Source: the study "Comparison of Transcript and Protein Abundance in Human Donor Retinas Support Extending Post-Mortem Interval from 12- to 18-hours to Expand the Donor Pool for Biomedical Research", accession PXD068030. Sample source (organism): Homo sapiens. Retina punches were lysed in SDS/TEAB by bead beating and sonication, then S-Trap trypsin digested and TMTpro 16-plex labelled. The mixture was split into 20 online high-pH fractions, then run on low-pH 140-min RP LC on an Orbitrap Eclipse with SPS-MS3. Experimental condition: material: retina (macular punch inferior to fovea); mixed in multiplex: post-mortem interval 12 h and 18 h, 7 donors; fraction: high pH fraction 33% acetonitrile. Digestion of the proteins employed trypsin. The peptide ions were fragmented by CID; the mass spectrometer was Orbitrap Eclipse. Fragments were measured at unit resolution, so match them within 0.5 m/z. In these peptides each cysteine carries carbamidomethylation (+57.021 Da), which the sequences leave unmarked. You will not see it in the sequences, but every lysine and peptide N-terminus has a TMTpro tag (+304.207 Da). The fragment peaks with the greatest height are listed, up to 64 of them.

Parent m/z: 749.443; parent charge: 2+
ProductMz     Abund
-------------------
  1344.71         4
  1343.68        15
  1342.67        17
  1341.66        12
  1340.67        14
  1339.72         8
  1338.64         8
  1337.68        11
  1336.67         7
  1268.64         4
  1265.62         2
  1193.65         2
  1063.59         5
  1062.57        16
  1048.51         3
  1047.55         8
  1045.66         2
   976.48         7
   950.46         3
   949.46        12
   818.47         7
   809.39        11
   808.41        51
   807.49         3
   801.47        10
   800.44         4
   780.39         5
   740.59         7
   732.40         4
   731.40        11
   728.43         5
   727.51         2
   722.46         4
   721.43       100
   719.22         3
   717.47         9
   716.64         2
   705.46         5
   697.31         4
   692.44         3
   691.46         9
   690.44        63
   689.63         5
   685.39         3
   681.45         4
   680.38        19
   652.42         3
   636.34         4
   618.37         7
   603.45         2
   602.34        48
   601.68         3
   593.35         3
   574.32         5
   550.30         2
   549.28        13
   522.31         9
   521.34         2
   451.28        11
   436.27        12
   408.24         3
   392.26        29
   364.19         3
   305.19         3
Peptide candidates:
* MLMQPAAK (0.99)
Modifications: only the fixed ones
Theoretical neutral mass: 1496.8704 Da
Share of listed intensity explained: 45%
Bonds covered: 7 of 7
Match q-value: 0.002
Order not shown by the fragments: none
Interpreted peaks: 408.24 a1, 436.27 b1, 451.28 y1, 521.34 a2, 522.31 y2, 549.28 b2, 550.30 b2 isotope, 593.35 y3, 652.42 a3, 680.38 b3, 681.45 b3 isotope, 690.44 y4, 691.46 y4 isotope, 740.59 precursor-H2O++, 780.39 a4, 800.44 y5-H2O, 801.47 y5-NH3, 808.41 b4, 809.39 b4 isotope, 818.47 y5, 949.46 y6, 950.46 y6 isotope, 976.48 b6, 1045.66 y7-NH3, 1047.55 b7, 1048.51 b7 isotope, 1062.57 y7, 1063.59 y7 isotope